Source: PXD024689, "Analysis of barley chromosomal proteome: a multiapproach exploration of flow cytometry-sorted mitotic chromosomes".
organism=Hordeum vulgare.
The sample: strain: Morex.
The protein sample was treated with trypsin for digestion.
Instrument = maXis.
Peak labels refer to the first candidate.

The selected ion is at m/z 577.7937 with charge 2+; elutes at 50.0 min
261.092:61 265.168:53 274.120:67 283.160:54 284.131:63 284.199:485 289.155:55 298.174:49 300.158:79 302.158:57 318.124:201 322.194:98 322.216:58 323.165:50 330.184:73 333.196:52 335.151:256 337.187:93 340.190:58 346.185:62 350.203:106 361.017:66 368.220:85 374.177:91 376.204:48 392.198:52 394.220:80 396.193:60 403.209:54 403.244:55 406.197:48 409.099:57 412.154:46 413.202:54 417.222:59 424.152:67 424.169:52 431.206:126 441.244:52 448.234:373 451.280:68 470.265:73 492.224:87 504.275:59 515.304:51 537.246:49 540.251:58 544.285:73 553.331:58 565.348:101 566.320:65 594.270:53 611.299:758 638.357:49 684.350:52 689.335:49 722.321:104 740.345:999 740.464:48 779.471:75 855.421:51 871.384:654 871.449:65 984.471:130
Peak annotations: y2 +C(cam)R (335.151); y3 +L (448.234); y4 +Y (611.299); y5 +E (740.345); y6 +M (871.384); y7 +L (984.471); b3 +GLL (284.199); b5 +ME (544.285); y2-17 (318.124); y3-17 (431.206); y4-17 (594.270); b6-18 (689.335); int. ME (261.092); int. LME (374.177); int. EYL (406.197)
Likeliest peptide: GLLMEYLC(cam)R (firm, 99%)
Mods: carbamidomethylation on C8
Formula: C50H83N13O14S2
Monoisotopic mass: 1153.5624 Da
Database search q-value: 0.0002
Species: Hordeum vulgare
Residues whose order the peaks leave open: G1-L2, C8-R9